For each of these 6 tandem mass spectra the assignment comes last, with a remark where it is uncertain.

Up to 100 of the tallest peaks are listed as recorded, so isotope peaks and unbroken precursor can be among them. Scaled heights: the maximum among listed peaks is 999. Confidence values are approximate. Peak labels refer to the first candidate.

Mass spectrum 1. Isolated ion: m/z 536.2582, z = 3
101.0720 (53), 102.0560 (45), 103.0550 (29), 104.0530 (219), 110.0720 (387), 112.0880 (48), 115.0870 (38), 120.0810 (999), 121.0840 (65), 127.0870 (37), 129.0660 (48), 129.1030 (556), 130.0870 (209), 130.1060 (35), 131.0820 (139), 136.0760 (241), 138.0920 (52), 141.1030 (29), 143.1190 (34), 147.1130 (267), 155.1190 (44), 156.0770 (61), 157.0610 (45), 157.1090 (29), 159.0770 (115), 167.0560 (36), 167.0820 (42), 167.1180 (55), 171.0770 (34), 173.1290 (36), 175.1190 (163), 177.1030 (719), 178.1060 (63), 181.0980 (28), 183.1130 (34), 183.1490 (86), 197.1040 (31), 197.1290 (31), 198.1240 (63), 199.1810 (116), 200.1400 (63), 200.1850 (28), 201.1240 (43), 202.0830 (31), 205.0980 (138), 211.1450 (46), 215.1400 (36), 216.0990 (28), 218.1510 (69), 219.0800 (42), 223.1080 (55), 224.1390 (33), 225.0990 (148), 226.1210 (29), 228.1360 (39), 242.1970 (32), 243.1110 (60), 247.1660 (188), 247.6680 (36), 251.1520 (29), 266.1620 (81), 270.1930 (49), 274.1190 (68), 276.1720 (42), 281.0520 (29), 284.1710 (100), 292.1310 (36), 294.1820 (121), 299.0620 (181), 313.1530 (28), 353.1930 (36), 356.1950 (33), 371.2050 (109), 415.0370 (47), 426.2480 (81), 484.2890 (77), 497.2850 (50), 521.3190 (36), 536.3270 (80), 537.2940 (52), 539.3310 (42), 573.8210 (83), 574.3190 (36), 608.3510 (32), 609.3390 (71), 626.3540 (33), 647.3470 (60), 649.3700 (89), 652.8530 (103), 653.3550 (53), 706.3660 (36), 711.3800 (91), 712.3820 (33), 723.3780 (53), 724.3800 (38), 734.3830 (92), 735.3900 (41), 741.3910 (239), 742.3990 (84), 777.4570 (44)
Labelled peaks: y1 +K (147.1130), y2 +F (294.1820), y6 (649.3700), y7 +K (777.4570), b2 +GF (205.0980), b3 +S (292.1310), y1-H2O (129.1030), y1-NH3 (130.0870), y2-H2O (276.1720), y11-H3PO4 2+ (573.8210), y12-H3PO4 2+ (609.3390), y13-H3PO4 2+ (652.8530), b3-H2O (274.1190), a2 (177.1030), SAG internal (216.0990), GAN internal (243.1110), GANL internal (356.1950), KGAN internal (371.2050), Imm-F (120.0810), Imm-F isotope (121.0840), y1-H2O isotope (130.1060), a2 isotope (178.1060), y11-H3PO4 2+ isotope (574.3190), y13-H3PO4 2+ isotope (653.3550)
Likeliest peptide: GFSAGDS(ph)KKGANLFK, 98%

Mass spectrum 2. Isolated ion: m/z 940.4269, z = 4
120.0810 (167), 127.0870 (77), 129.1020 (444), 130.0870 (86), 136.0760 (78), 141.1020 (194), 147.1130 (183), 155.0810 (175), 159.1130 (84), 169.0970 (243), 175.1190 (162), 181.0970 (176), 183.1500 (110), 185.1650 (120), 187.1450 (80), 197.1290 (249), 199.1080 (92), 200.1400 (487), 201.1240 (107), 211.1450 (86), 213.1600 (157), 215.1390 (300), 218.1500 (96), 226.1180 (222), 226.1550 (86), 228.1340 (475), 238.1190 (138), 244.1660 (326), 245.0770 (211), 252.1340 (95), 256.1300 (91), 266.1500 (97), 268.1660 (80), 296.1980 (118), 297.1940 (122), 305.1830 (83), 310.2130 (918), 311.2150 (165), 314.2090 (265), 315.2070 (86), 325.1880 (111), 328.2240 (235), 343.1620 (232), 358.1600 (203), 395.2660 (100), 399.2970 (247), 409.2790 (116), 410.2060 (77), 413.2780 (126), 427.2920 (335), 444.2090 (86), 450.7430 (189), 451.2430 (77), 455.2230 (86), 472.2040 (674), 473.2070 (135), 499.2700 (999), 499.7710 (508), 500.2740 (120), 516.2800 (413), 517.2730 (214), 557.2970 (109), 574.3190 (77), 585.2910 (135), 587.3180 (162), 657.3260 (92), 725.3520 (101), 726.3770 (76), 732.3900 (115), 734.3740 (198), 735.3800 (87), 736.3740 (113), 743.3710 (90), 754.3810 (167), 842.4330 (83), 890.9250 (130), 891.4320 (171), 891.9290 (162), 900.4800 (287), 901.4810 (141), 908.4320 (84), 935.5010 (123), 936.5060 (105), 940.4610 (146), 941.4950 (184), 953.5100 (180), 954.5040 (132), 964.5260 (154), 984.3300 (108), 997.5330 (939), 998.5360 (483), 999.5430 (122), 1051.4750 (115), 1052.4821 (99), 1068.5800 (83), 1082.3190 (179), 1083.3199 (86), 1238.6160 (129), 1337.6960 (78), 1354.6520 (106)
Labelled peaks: y1 +K (147.1130), y2 +P (244.1660), y3 +A (315.2070), y6 +AST (574.3190), y8 +SA (732.3900), y10 +PA (900.4800), y10 2+ (450.7430), y11 +P (997.5330), y11 2+ (499.2700), y12 +A (1068.5800), b2 +NI (228.1340), b3 +D (343.1620), b4 +E (472.2040), b5 +I (585.2910), y1-H2O (129.1020), y1-NH3 (130.0870), y2-H2O (226.1550), y3-H2O (297.1940), y6-NH3 (557.2970), a2 (200.1400), a4 (444.2090), GPA internal (226.1180), TGP-H2O internal (238.1190), TGP internal (256.1300), APP internal (266.1500), IGP internal (268.1660), GPAV internal (325.1880), IDE internal (358.1600), y10 2+ isotope (451.2430), b4 isotope (473.2070), y11 2+ isotope (499.7710), y11 2+ 2nd isotope (500.2740), y10 isotope (901.4810), y11 isotope (998.5360), y11 2nd isotope (999.5430)
Likeliest peptide: NIDEIPLEDS(ph)DDDDIGPAVGSSTGPTAPPASAASTAPK, 40%; NIDEIPLEDSDDDDIGPAVGSS(ph)TGPTAPPASAASTAPK, 20%; NIDEIPLEDSDDDDIGPAVGS(ph)STGPTAPPASAASTAPK, 15%; NIDEIPLEDSDDDDIGPAVGSST(ph)GPTAPPASAASTAPK, 10%

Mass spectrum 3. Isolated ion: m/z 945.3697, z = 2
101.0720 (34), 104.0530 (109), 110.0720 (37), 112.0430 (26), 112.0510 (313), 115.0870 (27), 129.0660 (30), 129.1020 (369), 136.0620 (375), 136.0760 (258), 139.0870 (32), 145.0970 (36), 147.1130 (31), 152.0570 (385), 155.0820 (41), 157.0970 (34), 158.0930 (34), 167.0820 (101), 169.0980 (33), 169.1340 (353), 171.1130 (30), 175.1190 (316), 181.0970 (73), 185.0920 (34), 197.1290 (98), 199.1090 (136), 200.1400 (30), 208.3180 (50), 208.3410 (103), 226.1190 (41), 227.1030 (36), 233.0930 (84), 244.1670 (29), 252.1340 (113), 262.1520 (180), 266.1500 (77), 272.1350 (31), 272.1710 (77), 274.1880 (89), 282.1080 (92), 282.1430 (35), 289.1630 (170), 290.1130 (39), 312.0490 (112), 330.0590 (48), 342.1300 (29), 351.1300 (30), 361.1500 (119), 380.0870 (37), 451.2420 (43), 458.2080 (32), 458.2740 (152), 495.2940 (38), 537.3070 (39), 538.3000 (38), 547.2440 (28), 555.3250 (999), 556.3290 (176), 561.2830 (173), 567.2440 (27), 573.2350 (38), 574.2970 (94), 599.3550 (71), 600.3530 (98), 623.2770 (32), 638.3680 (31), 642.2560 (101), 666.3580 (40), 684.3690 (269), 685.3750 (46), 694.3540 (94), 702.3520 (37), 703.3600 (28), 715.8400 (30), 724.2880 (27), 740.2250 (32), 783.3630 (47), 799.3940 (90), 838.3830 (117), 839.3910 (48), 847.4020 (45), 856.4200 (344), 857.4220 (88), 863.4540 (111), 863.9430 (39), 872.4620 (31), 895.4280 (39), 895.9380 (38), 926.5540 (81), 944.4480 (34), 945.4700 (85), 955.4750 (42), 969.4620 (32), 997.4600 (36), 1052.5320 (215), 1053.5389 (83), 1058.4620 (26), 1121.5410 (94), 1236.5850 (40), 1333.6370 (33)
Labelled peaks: y1 +R (175.1190), y2 +S (262.1520), y4 +PV (458.2740), y5 +P (555.3250), y6 +E (684.3690), y7 +D (799.3940), y8 +G (856.4200), y9 +V (955.4750), y10 +P (1052.5320), b2 +AG (129.0660), y1-NH3 (158.0930), y5-H2O (537.3070), y5-NH3 (538.3000), y6-H2O (666.3580), y11-H3PO4 (1121.5410), y11-H3PO4 2+ (561.2830), y12-H3PO4 (1236.5850), y13-H3PO4 (1333.6370), b4-H3PO4 (361.1500), b5-H3PO4 (458.2080), b6-H3PO4 (573.2350), b7-H3PO4 (740.2250), a2 (101.0720), DEP internal (342.1300), S(ph)PD internal (380.0870), Imm-Y (136.0760), y5 isotope (556.3290), y6 isotope (685.3750), y8 isotope (857.4220), y10 isotope (1053.5389)
Likeliest peptide: AGYS(ph)PDS(ph)PVGDEPPVSR, 99%

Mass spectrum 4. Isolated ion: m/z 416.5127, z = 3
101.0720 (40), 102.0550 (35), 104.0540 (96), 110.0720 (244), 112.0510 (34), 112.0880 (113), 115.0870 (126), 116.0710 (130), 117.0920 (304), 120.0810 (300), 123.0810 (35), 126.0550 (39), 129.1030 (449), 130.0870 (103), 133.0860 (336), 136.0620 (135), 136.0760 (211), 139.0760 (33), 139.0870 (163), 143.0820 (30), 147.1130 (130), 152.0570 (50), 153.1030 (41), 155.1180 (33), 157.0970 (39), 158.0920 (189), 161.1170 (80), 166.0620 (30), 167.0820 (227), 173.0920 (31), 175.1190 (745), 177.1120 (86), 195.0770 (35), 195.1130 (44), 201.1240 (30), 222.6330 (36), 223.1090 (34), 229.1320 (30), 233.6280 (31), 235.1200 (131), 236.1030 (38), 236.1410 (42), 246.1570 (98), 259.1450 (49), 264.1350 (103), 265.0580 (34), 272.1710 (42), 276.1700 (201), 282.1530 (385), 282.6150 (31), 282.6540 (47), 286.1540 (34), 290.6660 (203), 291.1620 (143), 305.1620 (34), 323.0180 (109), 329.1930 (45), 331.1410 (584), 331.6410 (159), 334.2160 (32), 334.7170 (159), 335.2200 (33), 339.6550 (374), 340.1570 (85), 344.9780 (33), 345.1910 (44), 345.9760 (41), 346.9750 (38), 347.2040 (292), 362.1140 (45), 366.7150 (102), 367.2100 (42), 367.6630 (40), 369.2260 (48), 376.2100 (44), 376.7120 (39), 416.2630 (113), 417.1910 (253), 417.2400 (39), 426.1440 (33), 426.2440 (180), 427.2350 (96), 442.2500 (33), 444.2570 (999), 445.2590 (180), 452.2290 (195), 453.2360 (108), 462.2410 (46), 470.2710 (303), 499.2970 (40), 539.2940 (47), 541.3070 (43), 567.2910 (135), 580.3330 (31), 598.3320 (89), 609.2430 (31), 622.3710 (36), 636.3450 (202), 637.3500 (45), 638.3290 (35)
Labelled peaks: y1 +R (175.1190), y2 +A (246.1570), y3 +T (347.2040), y4 +P (444.2570), y4 2+ (222.6330), y5 +P (541.3070), b2 +KF (276.1700), y1-NH3 (158.0920), y2-NH3 (229.1320), y3-H2O (329.1930), y4-H2O (426.2440), y4-NH3 (427.2350), b2-NH3 (259.1450), b3-H3PO4 (345.1910), b3-NH3 (426.1440), b4-H3PO4 (442.2500), b5-H3PO4 (609.2430), PS(ph)P internal (362.1140), Imm-R-NH3 (112.0880), Imm-F (120.0810), y4 isotope (445.2590)
Likeliest peptide: KFS(ph)PS(ph)PPTAR, 99%

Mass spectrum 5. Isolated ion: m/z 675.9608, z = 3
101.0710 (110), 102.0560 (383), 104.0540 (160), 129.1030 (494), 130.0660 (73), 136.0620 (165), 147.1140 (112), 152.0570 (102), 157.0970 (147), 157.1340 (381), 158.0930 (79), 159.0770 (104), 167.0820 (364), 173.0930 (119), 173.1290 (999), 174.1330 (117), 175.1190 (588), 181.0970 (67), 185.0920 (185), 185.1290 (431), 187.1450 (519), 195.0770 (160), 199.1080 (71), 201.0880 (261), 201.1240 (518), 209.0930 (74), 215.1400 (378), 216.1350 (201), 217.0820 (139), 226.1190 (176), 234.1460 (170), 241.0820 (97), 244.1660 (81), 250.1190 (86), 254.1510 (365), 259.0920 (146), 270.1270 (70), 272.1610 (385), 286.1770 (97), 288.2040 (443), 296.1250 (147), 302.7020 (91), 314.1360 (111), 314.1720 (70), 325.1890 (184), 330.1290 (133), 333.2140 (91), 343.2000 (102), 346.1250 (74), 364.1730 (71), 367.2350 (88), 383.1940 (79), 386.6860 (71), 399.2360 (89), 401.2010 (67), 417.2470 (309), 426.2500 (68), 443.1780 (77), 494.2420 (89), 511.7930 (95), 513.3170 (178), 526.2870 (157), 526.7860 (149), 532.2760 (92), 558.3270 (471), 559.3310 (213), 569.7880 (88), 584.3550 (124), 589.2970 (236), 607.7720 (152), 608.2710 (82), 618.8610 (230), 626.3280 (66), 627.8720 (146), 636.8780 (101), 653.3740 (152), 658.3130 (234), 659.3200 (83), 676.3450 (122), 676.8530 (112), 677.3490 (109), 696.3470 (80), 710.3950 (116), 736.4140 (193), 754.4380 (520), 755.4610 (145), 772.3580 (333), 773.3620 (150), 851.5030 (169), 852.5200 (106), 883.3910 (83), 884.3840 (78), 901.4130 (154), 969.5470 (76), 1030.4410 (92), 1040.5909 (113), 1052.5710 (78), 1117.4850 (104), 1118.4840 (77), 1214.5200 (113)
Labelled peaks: y1 +R (175.1190), y2 +L (288.2040), y3 +E (417.2470), y4 +D (532.2760), y5 +G (589.2970), b2 +LA (185.1290), b3 +S (272.1610), y1-NH3 (158.0930), y3-H2O (399.2360), y6-H3PO4 (658.3130), y7-H3PO4 (772.3580), y7-H3PO4 2+ (386.6860), y8-H3PO4 (901.4130), y9-H3PO4 (1030.4410), y10-H3PO4 (1117.4850), y11-H3PO4 2+ (607.7720), b3-H2O (254.1510), b4-H2O (367.2350), a2 (157.1340), a3 (244.1660), EPS-H2O internal (296.1250), EPS internal (314.1360), LAE internal (314.1720), AEE internal (330.1290), ASLA internal (343.2000), SEE internal (346.1250), EEPS internal (443.1780), Imm-E (102.0560), y11-H3PO4 2+ isotope (608.2710), y6-H3PO4 isotope (659.3200), y7-H3PO4 isotope (773.3620), y10-H3PO4 isotope (1118.4840)
Likeliest peptide: LASLAEEPSEENS(ph)GDELR, 99%

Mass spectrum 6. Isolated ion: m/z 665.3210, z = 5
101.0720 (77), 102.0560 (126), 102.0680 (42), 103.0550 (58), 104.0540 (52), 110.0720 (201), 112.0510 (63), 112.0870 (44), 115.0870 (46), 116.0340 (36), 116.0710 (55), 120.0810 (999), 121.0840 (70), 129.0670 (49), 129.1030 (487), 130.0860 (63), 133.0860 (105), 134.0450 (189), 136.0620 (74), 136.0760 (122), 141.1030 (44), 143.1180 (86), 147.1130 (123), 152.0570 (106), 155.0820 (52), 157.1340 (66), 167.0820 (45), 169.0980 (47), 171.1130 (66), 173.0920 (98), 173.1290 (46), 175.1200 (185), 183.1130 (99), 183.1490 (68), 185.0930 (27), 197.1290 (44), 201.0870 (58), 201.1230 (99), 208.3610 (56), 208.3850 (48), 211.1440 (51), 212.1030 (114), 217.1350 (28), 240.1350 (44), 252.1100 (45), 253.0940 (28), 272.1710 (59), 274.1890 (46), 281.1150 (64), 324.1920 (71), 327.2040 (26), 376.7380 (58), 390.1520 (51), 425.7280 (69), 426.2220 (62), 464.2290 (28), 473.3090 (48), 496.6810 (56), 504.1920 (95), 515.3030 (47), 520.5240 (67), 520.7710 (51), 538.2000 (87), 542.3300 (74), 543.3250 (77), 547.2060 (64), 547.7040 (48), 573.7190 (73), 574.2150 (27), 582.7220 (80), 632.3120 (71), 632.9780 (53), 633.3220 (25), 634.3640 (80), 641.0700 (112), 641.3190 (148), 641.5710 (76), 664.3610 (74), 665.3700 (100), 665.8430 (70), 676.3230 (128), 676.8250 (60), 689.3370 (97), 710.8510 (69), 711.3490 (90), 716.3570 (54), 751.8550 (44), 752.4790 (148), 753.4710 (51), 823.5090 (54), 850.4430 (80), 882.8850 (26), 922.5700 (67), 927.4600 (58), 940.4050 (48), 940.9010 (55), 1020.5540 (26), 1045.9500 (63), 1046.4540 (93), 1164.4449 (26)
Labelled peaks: y1 +K (147.1130), y4 +PTK (473.3090), y7 +PLS(ph) (850.4430), y7 2+ (425.7280), y9 +VA (1020.5540), b2 +DH (253.0940), b3 +H (390.1520), b4 +N (504.1920), b5 3+ +P (201.0870), b8 2+ +M(ox)ED (496.6810), b9 2+ +T (547.2060), b10 +A (1164.4449), b10 2+ (582.7220), b15 2+ (882.8850), b16 2+ +D (940.4050), b18 2+ +PN (1045.9500), y1-H2O (129.1030), y1-NH3 (130.0860), y5-H3PO4 (542.3300), y7-H3PO4 (752.4790), y7-H3PO4 2+ (376.7380), y8-H3PO4 (823.5090), y9-H3PO4 (922.5700), b9-H2O 2+ (538.2000), b10-H2O 2+ (573.7190), NLV internal (327.2040), Imm-E (102.0560), Imm-M (104.0540), Imm-H (110.0720), Imm-F (120.0810), Imm-F isotope (121.0840), b9 2+ isotope (547.7040), b16 2+ isotope (940.9010), b18 2+ isotope (1046.4540)
Likeliest peptide: DHHNPM(ox)EDTAPIKFDDPNLVVAPLS(ph)PTKK, 98%

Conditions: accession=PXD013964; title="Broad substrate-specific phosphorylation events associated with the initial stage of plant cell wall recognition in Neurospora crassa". The origin of the sample is Neurospora crassa. Proteins were proteolysed with trypsin. Mass spectrometer: Q Exactive.